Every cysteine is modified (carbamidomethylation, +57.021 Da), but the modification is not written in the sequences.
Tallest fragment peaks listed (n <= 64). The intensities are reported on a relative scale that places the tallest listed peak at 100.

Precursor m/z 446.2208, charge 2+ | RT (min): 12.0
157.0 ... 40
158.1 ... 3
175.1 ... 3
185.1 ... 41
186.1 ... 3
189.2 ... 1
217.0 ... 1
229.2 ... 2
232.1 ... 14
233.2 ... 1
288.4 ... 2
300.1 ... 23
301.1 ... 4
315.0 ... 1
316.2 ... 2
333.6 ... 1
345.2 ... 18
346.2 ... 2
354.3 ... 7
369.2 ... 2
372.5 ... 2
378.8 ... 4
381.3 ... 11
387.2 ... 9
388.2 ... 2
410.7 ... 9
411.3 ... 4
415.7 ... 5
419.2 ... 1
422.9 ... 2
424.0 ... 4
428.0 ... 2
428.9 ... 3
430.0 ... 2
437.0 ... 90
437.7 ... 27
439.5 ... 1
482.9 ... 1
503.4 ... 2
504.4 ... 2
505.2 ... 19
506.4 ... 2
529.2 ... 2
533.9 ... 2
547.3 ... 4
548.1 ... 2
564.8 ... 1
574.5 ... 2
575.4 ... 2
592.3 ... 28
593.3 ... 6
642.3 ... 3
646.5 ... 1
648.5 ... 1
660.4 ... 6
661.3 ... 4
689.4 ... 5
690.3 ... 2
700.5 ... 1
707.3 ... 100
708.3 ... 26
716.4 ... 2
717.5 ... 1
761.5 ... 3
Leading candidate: ALDSCLGR
P(correct): 0.99
Modified residues: only the fixed ones
Elemental formula: C35H62N12O13S
Calculated mass: 890.4280 Da
Share of listed intensity explained: 78%
Backbone bonds with an ion: 7 of 7
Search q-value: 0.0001
Order not fixed by the main ion series: none
Peak annotations:
- 175.1: y(1)
- 232.1: y(2)
- 345.2: y(3)
- 505.2: y(4)
- 592.3: y(5)
- 707.3: y(6)
- 354.3: y(6)++
- 410.7: y(7)++
- 185.1: b(2)
- 300.1: b(3)
- 387.2: b(4)
- 547.3: b(5)
- 660.4: b(6)
- 529.2: b(5)-H2O
- 642.3: b(6)-H2O
- 157.0: a(2)
- 437.0: prec-H2O++
- 388.2: b(4) isotope
- 506.4: y(4) isotope
- 593.3: y(5) isotope
- 708.3: y(6) isotope

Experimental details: Origin (species): Trypanosoma brucei brucei TREU927. Recorded for this sample: strain: TREU927; material: affinity-purified mitoribosomal small subunit assembly intermediate. The proteins were cleaved with trypsin. MS instrument: LTQ Orbitrap Elite. Fragment m/z values are accurate only to about 0.5.